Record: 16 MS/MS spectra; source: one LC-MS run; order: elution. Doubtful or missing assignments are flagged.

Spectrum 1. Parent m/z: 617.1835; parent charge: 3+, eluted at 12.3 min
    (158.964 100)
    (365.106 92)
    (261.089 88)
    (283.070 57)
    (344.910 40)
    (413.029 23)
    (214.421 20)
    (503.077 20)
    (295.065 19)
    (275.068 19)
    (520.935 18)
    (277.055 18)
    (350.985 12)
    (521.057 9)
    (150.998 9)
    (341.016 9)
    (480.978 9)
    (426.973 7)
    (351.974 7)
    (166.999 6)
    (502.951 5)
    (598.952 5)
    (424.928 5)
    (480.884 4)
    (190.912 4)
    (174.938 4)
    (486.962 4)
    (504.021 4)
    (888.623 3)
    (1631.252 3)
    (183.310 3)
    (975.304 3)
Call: unknown

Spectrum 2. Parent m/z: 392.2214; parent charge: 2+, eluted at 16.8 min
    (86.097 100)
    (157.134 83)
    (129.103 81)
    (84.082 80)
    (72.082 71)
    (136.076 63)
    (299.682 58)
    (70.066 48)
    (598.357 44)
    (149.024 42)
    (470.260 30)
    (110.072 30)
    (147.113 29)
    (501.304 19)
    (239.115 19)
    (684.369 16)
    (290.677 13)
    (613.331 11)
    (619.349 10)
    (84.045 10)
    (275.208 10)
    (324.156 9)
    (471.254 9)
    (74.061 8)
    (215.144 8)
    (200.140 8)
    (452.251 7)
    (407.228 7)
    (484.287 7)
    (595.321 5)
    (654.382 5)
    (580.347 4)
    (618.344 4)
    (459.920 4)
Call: VAELHSK
Posterior probability: 0.85
Close rivals: something unlisted - 0.15
Assigned peaks: immonium L/I at 86.097, y1-H2O at 129.103, immonium K-NH3 at 84.082, immonium V at 72.082, immonium H at 110.072, y1 at 147.113, y6 at 684.369, y5 at 613.331, immonium E-H2O at 84.045, y4 at 484.287, y5-H2O at 595.321

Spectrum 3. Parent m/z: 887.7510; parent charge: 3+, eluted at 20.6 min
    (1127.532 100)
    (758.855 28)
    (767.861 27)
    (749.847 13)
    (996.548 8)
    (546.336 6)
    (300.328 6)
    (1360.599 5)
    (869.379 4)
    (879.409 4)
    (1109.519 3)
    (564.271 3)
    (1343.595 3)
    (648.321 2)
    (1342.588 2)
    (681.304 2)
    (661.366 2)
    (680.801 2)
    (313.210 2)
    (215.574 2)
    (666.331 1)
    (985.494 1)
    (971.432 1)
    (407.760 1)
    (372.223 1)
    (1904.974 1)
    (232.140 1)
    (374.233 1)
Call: none found

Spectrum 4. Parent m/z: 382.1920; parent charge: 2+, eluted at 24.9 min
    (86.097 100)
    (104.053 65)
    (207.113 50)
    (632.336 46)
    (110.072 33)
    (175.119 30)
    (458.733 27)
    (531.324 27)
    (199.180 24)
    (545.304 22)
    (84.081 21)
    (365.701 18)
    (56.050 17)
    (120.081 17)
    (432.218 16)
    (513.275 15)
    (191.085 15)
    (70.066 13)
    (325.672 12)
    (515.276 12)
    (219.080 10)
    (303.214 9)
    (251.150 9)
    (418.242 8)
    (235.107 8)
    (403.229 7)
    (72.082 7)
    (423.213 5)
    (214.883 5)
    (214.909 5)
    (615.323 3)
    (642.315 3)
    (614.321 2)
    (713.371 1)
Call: no peptide assigned

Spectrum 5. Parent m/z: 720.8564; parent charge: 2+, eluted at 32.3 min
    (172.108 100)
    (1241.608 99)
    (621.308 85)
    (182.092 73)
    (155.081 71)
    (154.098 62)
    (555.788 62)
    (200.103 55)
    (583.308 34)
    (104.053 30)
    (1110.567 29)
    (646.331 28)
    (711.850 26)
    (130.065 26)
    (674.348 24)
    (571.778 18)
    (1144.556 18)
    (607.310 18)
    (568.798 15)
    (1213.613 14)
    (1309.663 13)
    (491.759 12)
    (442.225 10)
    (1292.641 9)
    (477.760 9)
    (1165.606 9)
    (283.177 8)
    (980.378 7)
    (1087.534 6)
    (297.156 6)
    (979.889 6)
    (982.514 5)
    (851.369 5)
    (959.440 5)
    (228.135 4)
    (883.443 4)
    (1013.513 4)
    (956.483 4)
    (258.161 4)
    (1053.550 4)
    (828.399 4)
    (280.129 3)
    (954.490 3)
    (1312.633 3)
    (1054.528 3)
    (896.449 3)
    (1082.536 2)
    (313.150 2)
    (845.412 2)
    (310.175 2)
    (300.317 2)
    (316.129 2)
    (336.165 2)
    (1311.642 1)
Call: unassigned

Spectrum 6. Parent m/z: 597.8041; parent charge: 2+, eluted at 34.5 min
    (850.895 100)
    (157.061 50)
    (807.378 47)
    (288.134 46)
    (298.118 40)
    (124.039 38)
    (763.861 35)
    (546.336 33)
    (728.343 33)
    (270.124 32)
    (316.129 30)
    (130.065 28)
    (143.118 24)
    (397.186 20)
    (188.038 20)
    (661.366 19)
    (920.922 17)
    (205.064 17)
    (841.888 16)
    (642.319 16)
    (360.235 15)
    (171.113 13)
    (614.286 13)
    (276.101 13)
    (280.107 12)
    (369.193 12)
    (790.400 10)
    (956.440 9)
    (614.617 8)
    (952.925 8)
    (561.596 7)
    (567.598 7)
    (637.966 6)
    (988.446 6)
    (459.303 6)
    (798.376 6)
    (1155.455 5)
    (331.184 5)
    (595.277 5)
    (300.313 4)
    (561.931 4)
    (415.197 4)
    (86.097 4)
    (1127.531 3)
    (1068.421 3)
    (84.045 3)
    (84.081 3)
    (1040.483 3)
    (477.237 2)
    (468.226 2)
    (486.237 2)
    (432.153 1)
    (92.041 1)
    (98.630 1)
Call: no reliable match

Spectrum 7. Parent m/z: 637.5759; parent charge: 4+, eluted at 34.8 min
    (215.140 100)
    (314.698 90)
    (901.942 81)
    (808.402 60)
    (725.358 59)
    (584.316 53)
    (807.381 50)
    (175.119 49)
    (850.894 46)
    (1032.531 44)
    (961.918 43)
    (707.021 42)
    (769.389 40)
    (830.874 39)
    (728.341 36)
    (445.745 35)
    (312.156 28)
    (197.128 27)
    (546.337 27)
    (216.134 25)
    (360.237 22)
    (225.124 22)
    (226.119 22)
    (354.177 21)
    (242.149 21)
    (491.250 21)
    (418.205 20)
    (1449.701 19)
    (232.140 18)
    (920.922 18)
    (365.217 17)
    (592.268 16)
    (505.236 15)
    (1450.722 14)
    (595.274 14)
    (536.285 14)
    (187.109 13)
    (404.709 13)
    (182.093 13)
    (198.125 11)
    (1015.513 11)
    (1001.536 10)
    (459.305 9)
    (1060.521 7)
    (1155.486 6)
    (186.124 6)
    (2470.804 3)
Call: ELSVTSKPQQPSESQLHSPSQPR
Posterior probability: 0.90
Close rivals: none close
Assigned peaks: a2 at 215.140, y16²⁺ at 901.942, y7 at 808.402, y13²⁺ at 725.358, y5 at 584.316, y1 at 175.119, y9-NH3 at 1032.531, y19³⁺ at 707.021, b3-H2O at 312.156, SK internal at 216.134, b2-H2O at 225.124, PQ internal at 226.119, PQQ internal at 354.177, QL internal at 242.149, y13 at 1449.701, SV internal at 187.109, y7²⁺ at 404.709, PQ-CO internal at 198.125

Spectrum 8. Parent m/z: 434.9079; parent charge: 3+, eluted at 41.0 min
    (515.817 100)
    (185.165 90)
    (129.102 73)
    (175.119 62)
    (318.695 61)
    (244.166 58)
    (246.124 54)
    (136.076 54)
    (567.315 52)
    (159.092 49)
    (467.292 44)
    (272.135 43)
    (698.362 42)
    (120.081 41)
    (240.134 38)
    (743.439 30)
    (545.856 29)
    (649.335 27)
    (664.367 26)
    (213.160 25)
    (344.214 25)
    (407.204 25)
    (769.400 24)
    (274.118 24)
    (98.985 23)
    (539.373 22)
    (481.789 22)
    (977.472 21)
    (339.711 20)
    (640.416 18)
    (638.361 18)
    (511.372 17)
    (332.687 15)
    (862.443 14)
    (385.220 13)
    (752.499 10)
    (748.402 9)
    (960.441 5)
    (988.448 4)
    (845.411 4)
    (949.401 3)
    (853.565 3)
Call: VLLDNVENKMK
Posterior probability: 0.90
Close rivals: none close
Assigned peaks: a2 at 185.165, y1-H2O at 129.102, y5 at 649.335, b2 at 213.160, y8 at 977.472, y7 at 862.443, y6 at 748.402, y8-NH3 at 960.441, y7-NH3 at 845.411

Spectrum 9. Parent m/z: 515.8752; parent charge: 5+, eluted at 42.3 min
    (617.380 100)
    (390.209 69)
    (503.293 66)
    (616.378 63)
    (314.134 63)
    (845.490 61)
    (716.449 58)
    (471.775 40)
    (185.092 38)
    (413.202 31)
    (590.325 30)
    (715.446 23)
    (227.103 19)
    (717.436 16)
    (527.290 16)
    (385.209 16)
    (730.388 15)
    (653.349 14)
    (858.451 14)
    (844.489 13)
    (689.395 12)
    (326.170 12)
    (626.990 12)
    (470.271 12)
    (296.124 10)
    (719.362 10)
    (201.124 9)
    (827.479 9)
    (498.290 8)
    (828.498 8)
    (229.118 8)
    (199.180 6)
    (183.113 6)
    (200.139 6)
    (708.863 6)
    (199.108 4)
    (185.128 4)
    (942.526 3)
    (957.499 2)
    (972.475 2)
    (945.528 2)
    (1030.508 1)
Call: no confident match
Several fragments fit a peptide of similar m/z: SPEVLLGSAR, 2+, precursor 514.79. Ions: b2 at 185.092, b3 at 314.134, y4 at 390.209, b4 at 413.202, y5 at 503.293, y6 at 616.378, y7 at 715.446, y8 at 844.489

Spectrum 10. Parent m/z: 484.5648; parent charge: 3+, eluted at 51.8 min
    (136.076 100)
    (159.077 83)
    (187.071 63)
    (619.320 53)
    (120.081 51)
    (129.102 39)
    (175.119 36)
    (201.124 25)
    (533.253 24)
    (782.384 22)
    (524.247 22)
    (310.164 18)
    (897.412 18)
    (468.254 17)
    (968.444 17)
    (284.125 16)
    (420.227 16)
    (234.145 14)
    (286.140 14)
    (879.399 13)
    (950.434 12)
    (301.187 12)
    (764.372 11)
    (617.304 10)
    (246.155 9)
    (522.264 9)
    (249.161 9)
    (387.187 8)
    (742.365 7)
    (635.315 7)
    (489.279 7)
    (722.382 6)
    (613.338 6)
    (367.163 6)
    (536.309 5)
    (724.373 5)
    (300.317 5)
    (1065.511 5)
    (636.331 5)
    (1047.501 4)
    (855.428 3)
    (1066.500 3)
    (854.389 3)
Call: unknown

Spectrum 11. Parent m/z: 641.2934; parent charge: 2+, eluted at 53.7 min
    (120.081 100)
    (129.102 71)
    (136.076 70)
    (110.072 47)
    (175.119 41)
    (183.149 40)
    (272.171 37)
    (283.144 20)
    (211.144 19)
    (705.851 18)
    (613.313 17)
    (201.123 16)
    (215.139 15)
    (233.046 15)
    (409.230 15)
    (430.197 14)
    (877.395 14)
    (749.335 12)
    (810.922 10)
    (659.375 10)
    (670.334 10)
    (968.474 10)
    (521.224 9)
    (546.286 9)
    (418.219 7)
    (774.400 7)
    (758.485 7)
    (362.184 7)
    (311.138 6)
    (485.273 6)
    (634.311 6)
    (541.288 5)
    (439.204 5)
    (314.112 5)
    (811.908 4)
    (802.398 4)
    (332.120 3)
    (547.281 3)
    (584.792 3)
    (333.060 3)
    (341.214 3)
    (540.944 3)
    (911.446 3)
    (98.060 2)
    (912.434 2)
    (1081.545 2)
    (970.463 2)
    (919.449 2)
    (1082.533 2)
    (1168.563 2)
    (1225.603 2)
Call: not identified

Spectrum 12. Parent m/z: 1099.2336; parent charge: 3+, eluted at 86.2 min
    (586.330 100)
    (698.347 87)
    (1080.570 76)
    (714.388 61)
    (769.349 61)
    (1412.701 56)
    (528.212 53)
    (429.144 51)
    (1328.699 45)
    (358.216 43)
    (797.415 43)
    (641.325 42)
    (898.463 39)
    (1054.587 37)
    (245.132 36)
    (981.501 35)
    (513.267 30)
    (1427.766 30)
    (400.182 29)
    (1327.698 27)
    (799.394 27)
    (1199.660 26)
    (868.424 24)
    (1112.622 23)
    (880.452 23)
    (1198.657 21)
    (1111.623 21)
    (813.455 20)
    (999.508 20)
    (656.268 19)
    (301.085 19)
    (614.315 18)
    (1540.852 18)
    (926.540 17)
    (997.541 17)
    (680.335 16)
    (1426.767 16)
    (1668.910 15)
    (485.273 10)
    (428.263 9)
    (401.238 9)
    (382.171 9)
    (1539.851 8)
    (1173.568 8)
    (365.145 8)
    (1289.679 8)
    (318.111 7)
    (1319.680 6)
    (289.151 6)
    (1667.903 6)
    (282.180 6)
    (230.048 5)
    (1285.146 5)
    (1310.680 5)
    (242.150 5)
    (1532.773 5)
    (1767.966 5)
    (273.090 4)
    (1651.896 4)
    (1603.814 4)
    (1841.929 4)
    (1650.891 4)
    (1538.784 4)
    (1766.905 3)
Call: no peptide assigned

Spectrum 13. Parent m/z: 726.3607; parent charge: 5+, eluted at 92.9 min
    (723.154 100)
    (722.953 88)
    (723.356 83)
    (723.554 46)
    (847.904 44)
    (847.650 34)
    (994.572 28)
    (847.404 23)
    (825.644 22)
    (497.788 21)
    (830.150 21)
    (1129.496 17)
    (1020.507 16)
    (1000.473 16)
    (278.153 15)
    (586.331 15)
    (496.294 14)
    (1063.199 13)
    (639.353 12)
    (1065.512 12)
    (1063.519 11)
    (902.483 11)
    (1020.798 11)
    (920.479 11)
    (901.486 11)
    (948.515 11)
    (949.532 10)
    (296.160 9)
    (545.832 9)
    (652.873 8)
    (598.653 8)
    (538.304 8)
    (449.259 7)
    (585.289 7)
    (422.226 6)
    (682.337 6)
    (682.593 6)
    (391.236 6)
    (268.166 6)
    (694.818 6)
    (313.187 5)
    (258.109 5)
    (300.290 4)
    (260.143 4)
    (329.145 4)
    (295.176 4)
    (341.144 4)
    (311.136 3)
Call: unidentified

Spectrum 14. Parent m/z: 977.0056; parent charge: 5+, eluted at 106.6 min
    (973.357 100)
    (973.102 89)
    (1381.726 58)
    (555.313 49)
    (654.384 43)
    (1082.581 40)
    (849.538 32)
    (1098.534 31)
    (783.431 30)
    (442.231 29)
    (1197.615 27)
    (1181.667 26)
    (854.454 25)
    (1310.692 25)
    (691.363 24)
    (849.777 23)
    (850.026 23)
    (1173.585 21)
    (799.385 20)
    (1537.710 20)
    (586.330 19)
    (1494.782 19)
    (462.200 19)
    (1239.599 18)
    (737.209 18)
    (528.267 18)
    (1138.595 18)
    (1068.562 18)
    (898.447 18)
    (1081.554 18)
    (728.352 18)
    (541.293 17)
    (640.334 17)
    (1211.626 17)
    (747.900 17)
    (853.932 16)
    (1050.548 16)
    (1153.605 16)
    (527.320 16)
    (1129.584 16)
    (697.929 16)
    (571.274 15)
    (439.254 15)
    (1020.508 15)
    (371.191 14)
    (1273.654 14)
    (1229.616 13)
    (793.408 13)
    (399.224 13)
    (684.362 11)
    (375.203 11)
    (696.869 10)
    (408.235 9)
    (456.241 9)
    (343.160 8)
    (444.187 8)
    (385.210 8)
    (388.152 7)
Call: unidentified

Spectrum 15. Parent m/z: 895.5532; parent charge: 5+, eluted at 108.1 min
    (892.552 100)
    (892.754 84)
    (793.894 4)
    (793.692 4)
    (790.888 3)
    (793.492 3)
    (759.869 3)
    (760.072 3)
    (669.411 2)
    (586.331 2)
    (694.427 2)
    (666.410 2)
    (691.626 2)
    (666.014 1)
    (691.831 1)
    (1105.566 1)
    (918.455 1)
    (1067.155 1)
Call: unidentified

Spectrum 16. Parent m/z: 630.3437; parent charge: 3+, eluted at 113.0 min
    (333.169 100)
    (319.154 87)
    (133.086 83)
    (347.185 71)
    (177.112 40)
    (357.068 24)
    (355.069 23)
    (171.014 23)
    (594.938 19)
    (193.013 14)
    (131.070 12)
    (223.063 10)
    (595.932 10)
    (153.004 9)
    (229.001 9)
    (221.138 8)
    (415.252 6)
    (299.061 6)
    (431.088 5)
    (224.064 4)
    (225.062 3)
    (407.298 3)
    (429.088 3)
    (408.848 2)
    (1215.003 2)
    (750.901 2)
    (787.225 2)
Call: no reliable match

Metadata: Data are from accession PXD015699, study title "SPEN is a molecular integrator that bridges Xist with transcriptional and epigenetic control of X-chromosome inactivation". The biological material was derived from Mus musculus. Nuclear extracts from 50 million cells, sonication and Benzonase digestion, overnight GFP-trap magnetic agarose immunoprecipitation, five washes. Sample conditions: material: nuclear extract; extract: GFP-trap immunoprecipitate. The sample was digested using trypsin. How were the spectra acquired? On Q Exactive HF-X, using HCD.